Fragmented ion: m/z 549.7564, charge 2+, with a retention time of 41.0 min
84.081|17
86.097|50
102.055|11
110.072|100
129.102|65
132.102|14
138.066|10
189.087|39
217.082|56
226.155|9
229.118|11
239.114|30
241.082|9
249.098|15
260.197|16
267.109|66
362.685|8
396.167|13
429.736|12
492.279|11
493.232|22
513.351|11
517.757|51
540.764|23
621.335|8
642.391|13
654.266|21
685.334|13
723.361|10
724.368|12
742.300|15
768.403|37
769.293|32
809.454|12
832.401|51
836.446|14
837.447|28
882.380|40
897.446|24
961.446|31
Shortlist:
- HEFTVYRM[Oxidation] (fairly high, 90%)
Elemental formula: C49H71N13O14S; Error: +1.7 ppm; Organism: Homo sapiens; Measured neutral mass: 1097.498 Da
Peak annotations: y5 685.334; y6 832.401; y7 961.446; b2 267.109; y5-CH4SO 621.335; y6-CH4SO 768.403; y7-CH4SO 897.446; b2-H2O 249.098; b3-H2O 396.167; a2 239.114; precursor-CH4SO++ 517.757; imm(E) 102.055; imm(H) 110.072

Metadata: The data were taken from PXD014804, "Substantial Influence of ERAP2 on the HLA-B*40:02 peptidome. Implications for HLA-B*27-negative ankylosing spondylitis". The specimen is from Homo sapiens. Sample details: strain: HMy2.C1R transfected with HLA-B*40:02; material: B lymphoblastoid cells; extract: HLA class I-bound peptides (W6/32 immunoaffinity, acid elution). Digestion protocol: none (no protease). Tandem mass spectra were obtained on Q Exactive by means of HCD fragmentation.